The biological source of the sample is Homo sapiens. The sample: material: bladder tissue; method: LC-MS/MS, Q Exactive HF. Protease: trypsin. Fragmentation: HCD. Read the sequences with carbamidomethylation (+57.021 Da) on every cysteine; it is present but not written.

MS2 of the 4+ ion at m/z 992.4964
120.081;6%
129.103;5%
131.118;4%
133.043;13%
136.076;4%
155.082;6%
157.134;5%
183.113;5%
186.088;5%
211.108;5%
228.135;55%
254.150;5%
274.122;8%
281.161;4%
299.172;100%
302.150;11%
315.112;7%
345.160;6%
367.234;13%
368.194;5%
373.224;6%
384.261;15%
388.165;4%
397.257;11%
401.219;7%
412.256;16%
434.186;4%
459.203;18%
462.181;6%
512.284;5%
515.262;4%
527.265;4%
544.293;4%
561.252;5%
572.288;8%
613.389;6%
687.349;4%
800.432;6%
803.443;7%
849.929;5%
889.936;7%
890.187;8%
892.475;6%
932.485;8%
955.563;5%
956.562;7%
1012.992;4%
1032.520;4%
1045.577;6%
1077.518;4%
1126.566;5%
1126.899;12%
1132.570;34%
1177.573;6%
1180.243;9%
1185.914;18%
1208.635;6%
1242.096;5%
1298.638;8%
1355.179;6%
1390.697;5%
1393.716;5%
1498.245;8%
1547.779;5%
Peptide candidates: {"LNAICPGFVNTAILESIEKEENMGQYIEYKDHIK": "secure"}
Modifications: only the fixed ones
Calculated monoisotopic mass: 3965.9543 Da
Backbone bonds with an ion: 20 of 33
Organism: Homo sapiens
Labelled peaks:
b3: 299.172
b2: 228.135
y29^3: 1132.570
y30^3: 1185.914
NAIC internal: 459.203
b4: 412.256
a4: 384.261
imm. C(cam): 133.043
PGF internal: 302.150
y3: 397.257
b5: 572.288
y21^2: 1298.638
y7: 932.485
y25^2: 1498.245
IC internal: 274.122
CPG internal: 315.112
PGFV internal: 401.219
y6: 803.443
CPGF internal: 462.181
y22^2: 1355.179
y8: 1045.577
PG internal: 155.082
y19^2: 1177.573
imm. F: 120.081
y9: 1208.635
AIC internal: 345.160
b2-NH3: 211.108
NA internal: 186.088
y23^2: 1390.697
y26^2: 1547.779
y20^2: 1242.096
y11: 1393.716
y4: 512.284
y1-H2O: 129.103
PGFVN internal: 515.262
y17^2: 1077.518
y16^2: 1012.992
b3-H2O: 281.161
imm. Y: 136.076
a5: 544.293